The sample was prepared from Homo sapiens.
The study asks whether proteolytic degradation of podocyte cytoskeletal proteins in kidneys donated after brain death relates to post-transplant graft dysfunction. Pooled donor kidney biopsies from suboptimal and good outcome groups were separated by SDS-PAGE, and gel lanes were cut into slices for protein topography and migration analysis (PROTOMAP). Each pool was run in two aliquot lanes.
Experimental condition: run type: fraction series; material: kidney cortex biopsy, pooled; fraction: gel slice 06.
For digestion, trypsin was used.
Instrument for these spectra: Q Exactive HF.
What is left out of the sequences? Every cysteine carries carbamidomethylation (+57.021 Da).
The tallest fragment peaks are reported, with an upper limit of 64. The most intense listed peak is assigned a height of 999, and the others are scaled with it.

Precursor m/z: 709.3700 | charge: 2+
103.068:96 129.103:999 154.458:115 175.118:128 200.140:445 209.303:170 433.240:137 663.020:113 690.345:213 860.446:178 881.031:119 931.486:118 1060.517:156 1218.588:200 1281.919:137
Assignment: AKSAEAGIAGEAQSK - 90%
Modifications: none | Formula: C58H100N18O23 | Calculated mass: 1416.7209 Da | Precursor mass error: +3.2 ppm | Share of listed intensity explained: 74% | Bond coverage: 6 of 14 | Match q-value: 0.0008 | Protein: ATP-dependent RNA helicase DHX29 (DHX29, Q7Z478) | Organism: Homo sapiens | Observed mass: 1416.725 Da
Identified fragments: 433.24 y4; 690.35 y7; 860.45 y9; 931.49 y10; 1060.52 y11; 1218.59 y13; 200.14 b2; 129.10 y1-H2O